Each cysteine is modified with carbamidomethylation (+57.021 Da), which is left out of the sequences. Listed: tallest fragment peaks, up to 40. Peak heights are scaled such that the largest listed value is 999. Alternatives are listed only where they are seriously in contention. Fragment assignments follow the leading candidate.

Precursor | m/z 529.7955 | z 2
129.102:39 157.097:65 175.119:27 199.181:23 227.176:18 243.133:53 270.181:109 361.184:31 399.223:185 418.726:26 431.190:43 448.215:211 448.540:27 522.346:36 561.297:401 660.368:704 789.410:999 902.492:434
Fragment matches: 175.119 is y1 +R; 361.184 is y3 +GE; 448.215 is y4 +S; 561.297 is y5 +L; 660.368 is y6 +V; 789.410 is y7 +E; 902.492 is y8 +L; 157.097 is b1 +[Carbamyl]-L; 270.181 is b2 +L; 399.223 is b3 +E; 431.190 is y4-NH3; 129.102 is a1; 243.133 is int LE
First choice: [Carbamyl]-LLEVLSGER (uncertain); alternatively [Carbamyl]-LLEVISGER (uncertain)
The sequence fits with Ile and with Leu.

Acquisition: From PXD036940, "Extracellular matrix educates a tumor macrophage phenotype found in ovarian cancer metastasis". Source organism: Homo sapiens. Recorded for this sample: clinical group: ovarian cancer metastasis; extract: ECM enrichment, urea solubilization, trypsin digest. The peptides come from proteins digested with trypsin. Acquired on Q Exactive.